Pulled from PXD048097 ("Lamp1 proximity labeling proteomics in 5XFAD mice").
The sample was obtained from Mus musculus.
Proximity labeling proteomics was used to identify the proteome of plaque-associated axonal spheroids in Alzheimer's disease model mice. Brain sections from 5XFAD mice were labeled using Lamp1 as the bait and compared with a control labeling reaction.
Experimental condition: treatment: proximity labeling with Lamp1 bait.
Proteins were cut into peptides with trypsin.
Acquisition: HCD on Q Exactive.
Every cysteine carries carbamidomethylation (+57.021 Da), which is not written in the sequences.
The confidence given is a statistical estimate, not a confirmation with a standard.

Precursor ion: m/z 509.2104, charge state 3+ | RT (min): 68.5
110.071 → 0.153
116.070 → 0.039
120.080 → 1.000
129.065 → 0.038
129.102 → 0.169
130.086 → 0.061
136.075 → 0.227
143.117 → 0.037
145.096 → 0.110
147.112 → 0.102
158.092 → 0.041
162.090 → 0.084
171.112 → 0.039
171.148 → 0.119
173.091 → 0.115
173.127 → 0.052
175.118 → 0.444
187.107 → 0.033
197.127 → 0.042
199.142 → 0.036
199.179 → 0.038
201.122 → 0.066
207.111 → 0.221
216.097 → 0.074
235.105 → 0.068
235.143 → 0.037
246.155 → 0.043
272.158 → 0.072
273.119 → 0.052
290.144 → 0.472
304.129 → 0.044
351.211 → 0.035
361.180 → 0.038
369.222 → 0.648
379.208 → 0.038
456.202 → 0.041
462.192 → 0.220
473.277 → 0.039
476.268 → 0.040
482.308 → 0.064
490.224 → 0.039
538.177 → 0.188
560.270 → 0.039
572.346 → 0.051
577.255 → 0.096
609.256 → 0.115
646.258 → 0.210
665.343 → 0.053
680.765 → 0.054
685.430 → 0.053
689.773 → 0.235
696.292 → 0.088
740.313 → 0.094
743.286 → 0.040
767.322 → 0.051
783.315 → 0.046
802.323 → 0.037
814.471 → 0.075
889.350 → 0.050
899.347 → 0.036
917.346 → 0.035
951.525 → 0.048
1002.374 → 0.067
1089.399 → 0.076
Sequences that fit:
1) FSSQEAASSFGDDR with a sodium ion in place of a proton (+21.982 Da) (unlocalised) (90%)
Neutral mass: 1524.609 Da
What each peak is: imm. F = 120.080 | y1-NH3 = 158.092 | y1 = 175.118 | a2 = 207.111 | int(SQ) = 216.097 | b2 = 235.105 | y2-NH3 = 273.119 | y2 = 290.144 | b3-H2O = 304.129 | y4 = 462.192 | y5 = 609.256 | y12++ = 646.258 | y13-H2O++ = 680.765 | y13++ = 689.773 | y6 = 696.292 | b7 = 743.286 | y7 = 783.315 | b9-H2O = 899.347 | b9 = 917.346